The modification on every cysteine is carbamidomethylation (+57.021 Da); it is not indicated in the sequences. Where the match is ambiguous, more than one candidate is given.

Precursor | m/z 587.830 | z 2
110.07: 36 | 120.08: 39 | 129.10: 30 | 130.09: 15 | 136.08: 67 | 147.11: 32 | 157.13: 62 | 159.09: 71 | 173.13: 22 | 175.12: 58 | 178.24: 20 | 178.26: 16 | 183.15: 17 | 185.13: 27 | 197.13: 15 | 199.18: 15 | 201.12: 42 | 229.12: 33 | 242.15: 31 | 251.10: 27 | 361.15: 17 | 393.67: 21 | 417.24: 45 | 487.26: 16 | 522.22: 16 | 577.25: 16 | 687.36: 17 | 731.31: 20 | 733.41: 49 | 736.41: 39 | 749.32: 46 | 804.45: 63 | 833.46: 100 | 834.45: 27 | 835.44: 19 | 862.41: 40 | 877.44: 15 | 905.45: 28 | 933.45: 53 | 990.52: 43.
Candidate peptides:
1. ALWAEVTSGLK | 90%
Mods: none
Chemical formula: C54H87N13O16
Calculated mass: 1173.6394 Da
Bond coverage: 4 of 10
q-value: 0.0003
Precursor neutral mass: 1173.645 Da
Order taken from the database: A1-L2, E5-L10
Interpreted peaks: imm W = 159.09 | y8 = 804.45 | a2 = 157.13 | y7 = 733.41 | y9 = 990.52 | y1 = 147.11 | y1-H2O = 129.10 | b2 = 185.13 | y9-NH3^2+ = 487.26 | y1-NH3 = 130.09

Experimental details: Sample source (organism): Moorella thermoacetica ATCC 39073. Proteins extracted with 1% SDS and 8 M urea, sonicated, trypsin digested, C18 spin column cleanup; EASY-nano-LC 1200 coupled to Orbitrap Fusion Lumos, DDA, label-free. Experimental condition: strain: ATCC 39073. The enzyme used for digestion was trypsin. The mass spectrometer used was Orbitrap Fusion Lumos, with HCD as the fragmentation method.